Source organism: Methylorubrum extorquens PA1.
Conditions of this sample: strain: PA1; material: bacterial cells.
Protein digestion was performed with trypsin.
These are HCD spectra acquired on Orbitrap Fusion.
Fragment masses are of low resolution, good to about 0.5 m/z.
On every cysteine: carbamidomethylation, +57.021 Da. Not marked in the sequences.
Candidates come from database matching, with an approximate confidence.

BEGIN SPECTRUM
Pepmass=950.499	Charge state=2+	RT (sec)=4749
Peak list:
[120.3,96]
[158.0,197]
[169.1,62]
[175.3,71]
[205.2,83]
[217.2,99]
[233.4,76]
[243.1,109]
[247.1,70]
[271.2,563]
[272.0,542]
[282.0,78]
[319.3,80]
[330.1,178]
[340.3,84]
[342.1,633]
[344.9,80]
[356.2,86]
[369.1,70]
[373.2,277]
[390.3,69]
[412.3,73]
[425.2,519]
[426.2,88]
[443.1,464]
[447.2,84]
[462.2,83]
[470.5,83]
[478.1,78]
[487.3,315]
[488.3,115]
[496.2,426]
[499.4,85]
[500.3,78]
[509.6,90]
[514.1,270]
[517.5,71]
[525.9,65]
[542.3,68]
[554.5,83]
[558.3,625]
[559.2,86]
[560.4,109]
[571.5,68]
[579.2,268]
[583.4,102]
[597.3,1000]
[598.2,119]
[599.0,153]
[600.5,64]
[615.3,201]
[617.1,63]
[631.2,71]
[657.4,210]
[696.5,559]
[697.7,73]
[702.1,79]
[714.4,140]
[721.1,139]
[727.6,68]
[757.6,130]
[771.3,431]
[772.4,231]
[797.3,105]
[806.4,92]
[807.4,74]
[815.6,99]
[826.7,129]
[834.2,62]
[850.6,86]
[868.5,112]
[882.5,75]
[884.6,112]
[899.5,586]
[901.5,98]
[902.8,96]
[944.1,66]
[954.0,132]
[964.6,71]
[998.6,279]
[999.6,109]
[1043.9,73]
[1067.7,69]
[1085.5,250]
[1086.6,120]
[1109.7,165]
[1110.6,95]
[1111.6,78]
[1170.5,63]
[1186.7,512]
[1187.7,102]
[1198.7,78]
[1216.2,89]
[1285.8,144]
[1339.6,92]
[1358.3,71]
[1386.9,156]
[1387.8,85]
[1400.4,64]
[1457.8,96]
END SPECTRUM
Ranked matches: {"(carb)-NLATATVTSVQNVANTPR": "90%"}
Mods: carbamylation on the N-terminus
Monoisotopic mass: 1898.9810 Da
Intensity explained: 63%
Backbone bonds with an ion: 16 of 17
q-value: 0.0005
Neutral mass: 1898.983 Da
Fragment annotation: b1 158.0; y1 175.3; a2 243.1; b2 271.2; b3 342.1; y3-NH3 356.2; y3 373.2; b4-H2O 425.2; b4 443.1; y4 487.3; y4 iso1 488.3; b5-H2O 496.2; b5 514.1; y5 558.3; y5 iso1 559.2; b6-H2O 597.3; b6 615.3; y6 657.4; b7-H2O 696.5; b7-H2O iso1 697.7; b7 714.4; y7 771.3; y7 iso1 772.4; b8-H2O 797.3; b8 or y16 2+ 815.6; y8-NH3 882.5; y8 899.5; y9 998.6; y9 iso1 999.6; y10-H2O 1067.7; y10 1085.5; y10 iso1 1086.6; y11 1186.7; y11 iso1 1187.7; y12 1285.8; y13 1386.9; y13 iso1 1387.8; y14 1457.8